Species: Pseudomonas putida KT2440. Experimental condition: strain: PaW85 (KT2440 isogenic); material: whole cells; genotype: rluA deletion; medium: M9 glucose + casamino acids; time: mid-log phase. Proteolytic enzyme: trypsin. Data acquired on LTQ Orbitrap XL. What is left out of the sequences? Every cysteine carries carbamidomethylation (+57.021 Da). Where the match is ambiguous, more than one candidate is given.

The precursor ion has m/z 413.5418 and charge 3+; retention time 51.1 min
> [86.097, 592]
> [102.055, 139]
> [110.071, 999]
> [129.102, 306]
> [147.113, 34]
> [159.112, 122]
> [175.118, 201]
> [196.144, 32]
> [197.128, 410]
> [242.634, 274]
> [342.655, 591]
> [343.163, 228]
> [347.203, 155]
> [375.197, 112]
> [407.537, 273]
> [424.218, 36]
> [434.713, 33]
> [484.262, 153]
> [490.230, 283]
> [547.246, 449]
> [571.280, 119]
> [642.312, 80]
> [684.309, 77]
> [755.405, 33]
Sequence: QLEALHGDAER, firm
Calculated mass: 1237.6051 Da | Precursor error: -1.2 ppm | Cleavages seen: 6 of 10 | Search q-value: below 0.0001 | Order not fixed by the main ion series: Q1-E3, A4-L5, A9-E10
Matched peaks: y1 +R (175.118); y3 +AE (375.197); y4 +D (490.230); y5 +G (547.246); y6 +H (684.309); y6(2+) (342.655); y8(2+) +AL (434.713); b4-H2O (424.218); precursor-H2O(3+) (407.537); imm L/I (86.097); imm E (102.055); imm H (110.071)
Probably mixed in: ARVEDALHATR [z=3] - y3 (347.203); y4 (484.262); b5 (571.280); b7 (755.405)